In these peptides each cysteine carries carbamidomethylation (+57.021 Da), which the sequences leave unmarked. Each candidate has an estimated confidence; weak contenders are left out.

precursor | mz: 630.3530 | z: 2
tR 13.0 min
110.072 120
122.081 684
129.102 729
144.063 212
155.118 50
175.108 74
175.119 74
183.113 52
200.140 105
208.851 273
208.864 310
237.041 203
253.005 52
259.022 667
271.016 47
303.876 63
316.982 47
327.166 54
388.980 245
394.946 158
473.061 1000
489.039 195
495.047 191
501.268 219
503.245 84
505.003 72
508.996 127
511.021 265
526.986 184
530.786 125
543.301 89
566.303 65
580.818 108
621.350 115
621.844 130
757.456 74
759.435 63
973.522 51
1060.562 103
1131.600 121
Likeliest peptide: KASTDKKPTGAGV
Match probability: 99%
Other candidates: none close
Annotated peaks: 501.268 [y6], 621.844 [parent-17(2+)], 530.786 [y11(2+)], 1131.600 [y12], 621.350 [parent-18(2+)], 200.140 [b2], 1060.562 [y11], 543.301 [b11(2+)], 503.245 [b5], 175.108 [y2], 757.456 [y8], 566.303 [y12(2+)], 759.435 [b7], 183.113 [b2-17], 973.522 [y10]

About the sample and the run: The sample originates from Macrostomum lignano. Sample conditions: strain: DV1. The digesting enzyme was trypsin. MS2 spectra: HCD, acquired on Q Exactive.